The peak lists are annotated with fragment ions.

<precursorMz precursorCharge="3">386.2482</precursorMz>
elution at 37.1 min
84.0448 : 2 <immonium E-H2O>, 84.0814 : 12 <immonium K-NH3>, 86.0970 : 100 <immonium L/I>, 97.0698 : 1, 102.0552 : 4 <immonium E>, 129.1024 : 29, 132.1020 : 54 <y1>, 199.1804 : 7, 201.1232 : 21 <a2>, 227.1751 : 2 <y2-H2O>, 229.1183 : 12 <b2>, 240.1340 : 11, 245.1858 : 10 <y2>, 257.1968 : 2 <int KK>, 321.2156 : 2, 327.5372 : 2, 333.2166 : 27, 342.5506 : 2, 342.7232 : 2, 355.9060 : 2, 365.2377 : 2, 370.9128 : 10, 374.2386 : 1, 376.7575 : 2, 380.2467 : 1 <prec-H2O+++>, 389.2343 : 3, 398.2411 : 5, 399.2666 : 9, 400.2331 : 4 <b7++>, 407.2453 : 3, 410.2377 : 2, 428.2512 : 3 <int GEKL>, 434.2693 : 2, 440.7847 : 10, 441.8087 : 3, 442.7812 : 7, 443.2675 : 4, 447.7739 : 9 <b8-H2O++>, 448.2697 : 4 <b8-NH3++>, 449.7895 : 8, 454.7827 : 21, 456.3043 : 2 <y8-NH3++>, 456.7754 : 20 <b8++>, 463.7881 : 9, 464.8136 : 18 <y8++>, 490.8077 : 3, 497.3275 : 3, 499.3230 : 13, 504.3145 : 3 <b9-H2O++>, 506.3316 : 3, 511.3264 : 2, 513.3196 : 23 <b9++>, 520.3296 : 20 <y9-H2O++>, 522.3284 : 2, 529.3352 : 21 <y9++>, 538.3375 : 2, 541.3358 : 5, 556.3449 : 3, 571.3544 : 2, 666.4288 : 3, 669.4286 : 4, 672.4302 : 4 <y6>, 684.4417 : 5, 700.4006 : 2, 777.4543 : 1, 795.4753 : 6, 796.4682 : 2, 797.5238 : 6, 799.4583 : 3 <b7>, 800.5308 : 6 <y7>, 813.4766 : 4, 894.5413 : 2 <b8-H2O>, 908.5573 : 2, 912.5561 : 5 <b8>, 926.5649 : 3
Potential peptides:
1. VEKKGEKLIL | secure
Modifications: none
Mass error: +0.1 ppm
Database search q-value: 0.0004
Protein: Ataxin-10 (ATXN10, Q9UBB4)
Protein's organism: Homo sapiens
Neutral mass: 1155.723 Da

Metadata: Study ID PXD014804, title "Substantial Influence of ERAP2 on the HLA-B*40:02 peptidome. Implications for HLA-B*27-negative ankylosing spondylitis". Organism of origin: Homo sapiens. Sample details: strain: HMy2.C1R transfected with HLA-B*40:02; material: B lymphoblastoid cells; extract: HLA class I-bound peptides (W6/32 immunoaffinity, acid elution). The spectra come from peptides that were not subjected to protease digestion. Instrument used: Q Exactive. Fragmentation used: HCD.